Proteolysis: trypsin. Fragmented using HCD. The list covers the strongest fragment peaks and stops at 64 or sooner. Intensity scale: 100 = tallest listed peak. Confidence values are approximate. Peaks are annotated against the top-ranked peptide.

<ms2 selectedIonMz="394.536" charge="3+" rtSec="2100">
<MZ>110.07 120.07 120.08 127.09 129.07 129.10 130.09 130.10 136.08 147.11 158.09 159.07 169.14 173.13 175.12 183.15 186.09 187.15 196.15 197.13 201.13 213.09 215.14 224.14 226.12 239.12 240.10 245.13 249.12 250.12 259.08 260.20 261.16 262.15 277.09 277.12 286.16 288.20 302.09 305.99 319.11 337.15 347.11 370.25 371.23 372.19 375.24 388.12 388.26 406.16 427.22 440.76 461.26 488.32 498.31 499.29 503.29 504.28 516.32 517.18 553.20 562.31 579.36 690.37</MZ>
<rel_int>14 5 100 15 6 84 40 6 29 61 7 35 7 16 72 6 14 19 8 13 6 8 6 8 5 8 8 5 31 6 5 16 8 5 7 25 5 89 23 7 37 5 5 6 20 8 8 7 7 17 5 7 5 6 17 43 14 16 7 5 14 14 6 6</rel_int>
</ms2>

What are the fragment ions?
147.11 -> y1 | 260.20 -> y2 | 388.26 -> y3 | 516.32 -> y4 | 277.12 -> b2 | 406.16 -> b3 | 553.20 -> b4 | 129.10 -> y1-H2O | 130.09 -> y1-NH3 | 370.25 -> y3-H2O | 371.23 -> y3-NH3 | 498.31 -> y4-H2O | 499.29 -> y4-NH3 | 249.12 -> a2 | 120.08 -> immonium F

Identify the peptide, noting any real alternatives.
- FEEM(ox)IQQIK (99%)

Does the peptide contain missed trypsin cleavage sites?
Missed sites: 0.

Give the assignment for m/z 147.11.
The peak at m/z 147.11 is y1: the last residue (K), charge 1+.